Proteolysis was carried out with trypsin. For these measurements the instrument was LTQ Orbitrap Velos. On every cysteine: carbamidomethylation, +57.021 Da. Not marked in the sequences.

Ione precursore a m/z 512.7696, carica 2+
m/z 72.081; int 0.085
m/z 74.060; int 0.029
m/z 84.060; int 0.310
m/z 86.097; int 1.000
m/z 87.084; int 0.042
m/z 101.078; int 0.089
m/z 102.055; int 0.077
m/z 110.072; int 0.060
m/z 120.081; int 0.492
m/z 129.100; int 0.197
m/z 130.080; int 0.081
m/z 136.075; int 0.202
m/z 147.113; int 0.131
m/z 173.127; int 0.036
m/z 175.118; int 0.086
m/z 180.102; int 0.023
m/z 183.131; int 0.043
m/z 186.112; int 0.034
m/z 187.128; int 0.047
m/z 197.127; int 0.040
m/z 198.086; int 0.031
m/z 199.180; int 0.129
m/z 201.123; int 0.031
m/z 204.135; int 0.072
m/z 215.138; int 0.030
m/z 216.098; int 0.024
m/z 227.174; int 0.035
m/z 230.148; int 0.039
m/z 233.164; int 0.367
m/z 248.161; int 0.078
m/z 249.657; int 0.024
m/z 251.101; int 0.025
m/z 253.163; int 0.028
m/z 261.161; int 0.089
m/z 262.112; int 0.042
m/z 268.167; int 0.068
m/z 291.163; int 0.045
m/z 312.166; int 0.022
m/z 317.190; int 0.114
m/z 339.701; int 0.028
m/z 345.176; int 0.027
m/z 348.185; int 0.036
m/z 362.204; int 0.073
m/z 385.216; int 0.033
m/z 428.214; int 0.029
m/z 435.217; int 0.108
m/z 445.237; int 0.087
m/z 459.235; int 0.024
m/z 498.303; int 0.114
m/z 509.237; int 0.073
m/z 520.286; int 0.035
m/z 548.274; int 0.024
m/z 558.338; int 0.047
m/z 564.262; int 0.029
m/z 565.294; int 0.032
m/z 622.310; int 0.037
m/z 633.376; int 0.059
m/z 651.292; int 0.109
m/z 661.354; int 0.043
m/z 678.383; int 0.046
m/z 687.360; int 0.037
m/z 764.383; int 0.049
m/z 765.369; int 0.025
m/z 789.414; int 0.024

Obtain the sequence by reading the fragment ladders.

Converting the precursor at m/z 512.7696 (2+) to neutral mass gives 1023.525 Da.

y ladder, read from the C-terminal end, beginning with water plus a proton (19.018):
y1 147.113: +128.095 = K
y2 204.135: +57.022 = G
y3 291.163: +87.028 = S
y4 348.185: +57.022 = G
y5 435.217: +87.032 = S
y6 564.262: +129.045 = E
y7 651.292: +87.030 = S
y8 764.383: +113.091 = L/I
From: last y ion; to: whole peptide (MH+); difference: 260.15 = possibly F + L/I (order not shown)

Result: [260.15 Da]LSESGSGK, incomplete where a mass is shown. Leu and Ile weigh the same, so both are written L.

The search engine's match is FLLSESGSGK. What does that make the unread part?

260.15: FL, 260.152 by calculation
Its calculated mass is 1023.524 Da, and the precursor gives 1023.525.

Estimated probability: 99%
Fragment annotation: 147.113 [y(1)] | 204.135 [y(2)] | 291.163 [y(3)] | 348.185 [y(4)] | 435.217 [y(5)] | 564.262 [y(6)] | 651.292 [y(7)] | 764.383 [y(8)] | 261.161 [b(2)] | 233.164 [a(2)] | 173.127 [LS-CO internal] | 199.180 [LL-CO internal] | 201.123 [LS internal] | 227.174 [LL internal] | 86.097 [Imm-L/I] | 102.055 [Imm-E] | 120.081 [Imm-F]